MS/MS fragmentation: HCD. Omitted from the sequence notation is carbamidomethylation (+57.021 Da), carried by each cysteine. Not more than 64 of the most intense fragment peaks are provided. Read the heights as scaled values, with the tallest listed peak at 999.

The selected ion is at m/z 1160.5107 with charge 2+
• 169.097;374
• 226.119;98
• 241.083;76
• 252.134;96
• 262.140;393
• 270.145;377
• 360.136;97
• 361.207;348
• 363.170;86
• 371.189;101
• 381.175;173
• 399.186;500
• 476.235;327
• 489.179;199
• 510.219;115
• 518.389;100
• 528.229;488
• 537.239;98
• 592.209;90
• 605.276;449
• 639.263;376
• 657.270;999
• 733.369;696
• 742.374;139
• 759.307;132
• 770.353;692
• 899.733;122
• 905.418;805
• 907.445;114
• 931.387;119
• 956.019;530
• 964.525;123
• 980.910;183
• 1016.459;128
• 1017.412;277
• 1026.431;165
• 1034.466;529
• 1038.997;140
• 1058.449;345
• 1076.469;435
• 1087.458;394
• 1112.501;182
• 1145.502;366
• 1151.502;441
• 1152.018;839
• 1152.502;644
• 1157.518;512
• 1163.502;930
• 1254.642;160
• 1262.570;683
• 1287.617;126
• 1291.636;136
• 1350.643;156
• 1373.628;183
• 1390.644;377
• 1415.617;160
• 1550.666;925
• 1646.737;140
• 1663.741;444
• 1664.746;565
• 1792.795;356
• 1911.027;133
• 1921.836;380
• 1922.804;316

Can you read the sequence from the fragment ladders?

The precursor at m/z 1160.5107, charge 2+, has a neutral mass of 2319.007 Da.

Beginning at water plus a proton (19.018), read the y ions from the C-terminus:
y2 262.140: +243.122 = possibly D + K, or R + S
y3 361.207: +99.067 = V
y4 476.235: +115.028 = D
y5 605.276: +129.041 = E
y6 733.369: +128.093 = K
y8 905.418: +172.049 = possibly D + G
y9 1034.466: +129.048 = E
y10 1163.502: +129.036 = E
y11 1262.570: +99.068 = V
y12 1390.644: +128.074 = Q
y13 1550.666: +160.022 = C(+57.02)
y14 1663.741: +113.075 = L/I
y15 1792.795: +129.054 = E
y16 1921.836: +129.041 = E
How far from the last y ion to MH+? 398.18 = residues not identified by this step

b ladder from the N-terminus, baseline proton = 1.007:
b2 169.097: +168.090 = possibly A + P
b3 270.145: +101.048 = T
b4 399.186: +129.041 = E
b5 528.229: +129.043 = E
b6 657.270: +129.041 = E
b7 770.353: +113.083 = L/I
b9 1058.449: +288.096 = possibly C(+57.02) + Q
b10 1157.518: +99.069 = V
b12 1415.617: +258.099 = a gap consistent with E + E

So far the sequence reads [168.090 Da]TEEELCQVEE[172.049 Da]KEDV[243.122 Da], with masses in place of the unread parts. Mass does not tell L from I, so L stands for either.

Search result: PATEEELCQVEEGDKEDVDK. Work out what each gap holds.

Gap 168.090 -> PA (168.090)
Gap 172.049 -> GD (172.048)
Gap 243.122 -> DK (243.122)
The peptide's calculated mass is 2319.006 Da.

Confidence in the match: 0.99
Assignments:
mz,ion
657.27,b6
1163.50,y10
1550.67,y13
905.42,y8
733.37,y6
770.35,b7
1262.57,y11
1664.75,y14 iso1
1034.47,y9
1157.52,b10
399.19,b4
528.23,b5
605.28,y5
1663.74,y14
1151.50,precursor-H2O^2+
1076.47,y18^2+
1087.46,b19^2+
262.14,y2
1921.84,y16
270.15,b3
1390.64,y12
639.26,b6-H2O
169.10,b2
1145.50,y10-H2O
1792.80,y15
361.21,y3
1058.45,b9
476.24,y4
1017.41,y17-NH3^2+
489.18,int(TEEE)
381.18,b4-H2O
1415.62,b12
1646.74,y14-NH3
1016.46,y9-H2O
510.22,b5-H2O
371.19,a4
252.13,b3-H2O